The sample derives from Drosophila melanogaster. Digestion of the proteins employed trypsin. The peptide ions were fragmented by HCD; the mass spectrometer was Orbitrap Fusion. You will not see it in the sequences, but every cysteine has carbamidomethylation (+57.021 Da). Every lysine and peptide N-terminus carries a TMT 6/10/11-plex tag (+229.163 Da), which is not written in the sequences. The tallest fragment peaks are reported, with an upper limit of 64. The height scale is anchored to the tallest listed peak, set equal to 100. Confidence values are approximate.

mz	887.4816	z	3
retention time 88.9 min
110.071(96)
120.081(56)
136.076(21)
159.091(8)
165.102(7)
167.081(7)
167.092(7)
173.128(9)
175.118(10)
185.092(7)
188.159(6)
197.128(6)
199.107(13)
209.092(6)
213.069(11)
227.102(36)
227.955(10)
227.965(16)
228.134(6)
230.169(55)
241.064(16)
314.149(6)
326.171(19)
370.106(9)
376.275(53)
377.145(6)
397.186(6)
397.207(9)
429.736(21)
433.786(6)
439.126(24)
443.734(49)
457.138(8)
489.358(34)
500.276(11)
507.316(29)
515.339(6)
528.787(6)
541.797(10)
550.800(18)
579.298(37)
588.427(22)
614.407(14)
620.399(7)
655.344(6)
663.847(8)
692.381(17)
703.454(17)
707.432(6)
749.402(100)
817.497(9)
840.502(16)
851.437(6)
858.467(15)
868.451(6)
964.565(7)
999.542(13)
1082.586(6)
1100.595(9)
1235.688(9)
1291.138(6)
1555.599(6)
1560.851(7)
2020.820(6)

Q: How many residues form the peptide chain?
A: Number of residues: 20.

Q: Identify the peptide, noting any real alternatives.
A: FSDLGHLTPEVAAEFNDVIK, very high, 99%

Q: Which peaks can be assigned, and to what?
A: y1 +K = 376.275; y2 +I = 489.358; y3 +V = 588.427; y4 +D = 703.454; y5 +N = 817.497; y6 +F = 964.565; y9 +AAE = 1235.688; y12 +PEV = 1560.851; b3 +FSD = 579.298; b4 +L = 692.381; b5 +G = 749.402; b6++ +H = 443.734; b7 +L = 999.542; b7++ = 500.276; b8 +T = 1100.595; b8++ = 550.800; b10++ +PE = 663.847; b6-H2O = 868.451; b8-H2O = 1082.586; b8-H2O++ = 541.797; internal-TP = 199.107; internal-PE-H2O = 209.092; internal-PE = 227.102; internal-PEV = 326.171; internal-FND = 377.145; internal-PEVA = 397.207; H immonium = 110.071; F immonium = 120.081; tag ion = 230.169

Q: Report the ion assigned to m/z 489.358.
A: The peak at m/z 489.358 belongs to y2, i.e. the last 2 residues (IK), charge 1+.

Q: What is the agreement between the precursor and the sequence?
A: Theoretical m/z 887.4827; mass error -1.3 ppm.